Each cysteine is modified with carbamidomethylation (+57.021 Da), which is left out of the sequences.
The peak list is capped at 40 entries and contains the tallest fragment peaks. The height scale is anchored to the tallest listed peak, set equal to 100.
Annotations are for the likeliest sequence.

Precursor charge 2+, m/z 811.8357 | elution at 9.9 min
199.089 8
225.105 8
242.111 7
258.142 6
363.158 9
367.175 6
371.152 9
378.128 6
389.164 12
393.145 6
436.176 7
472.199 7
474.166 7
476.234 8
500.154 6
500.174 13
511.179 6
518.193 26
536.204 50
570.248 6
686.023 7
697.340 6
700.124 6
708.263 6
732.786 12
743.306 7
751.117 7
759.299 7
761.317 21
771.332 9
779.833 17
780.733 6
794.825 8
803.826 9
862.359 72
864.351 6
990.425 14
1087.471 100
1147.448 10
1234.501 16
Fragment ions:
- 476.23: y4
- 862.36: y7
- 990.43: y8
- 1087.47: y9
- 1234.50: y10
- 389.16: b4
- 536.20: b5
- 761.32: b7
- 1147.45: b10
- 258.14: y2-H2O
- 242.11: b3-H2O
- 371.15: b4-H2O
- 518.19: b5-H2O
- 743.31: b7-H2O
- 779.83: p-CH4SO++
Assignment: GTTEM(ox)PQPCEAEEK - 90%
Monoisotopic mass: 1621.6600 Da
Intensity explained: 67%
Cleavages seen: 5 of 13
From protein: Proliferation marker protein Ki-67 (Mki67, E9PVX6)
Position in protein: 3093-3106
Measured neutral mass: 1621.657 Da

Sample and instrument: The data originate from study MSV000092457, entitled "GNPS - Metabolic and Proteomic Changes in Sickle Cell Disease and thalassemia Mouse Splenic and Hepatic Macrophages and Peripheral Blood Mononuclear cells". Source organism: Mus musculus. The sample: material: spleen macrophages; health: beta-thalassemia; genotype: Hbbth3/+ (heterozygous beta1/beta2 globin deletion). Digested with trypsin. The mass spectrometer was timsTOF Pro 2.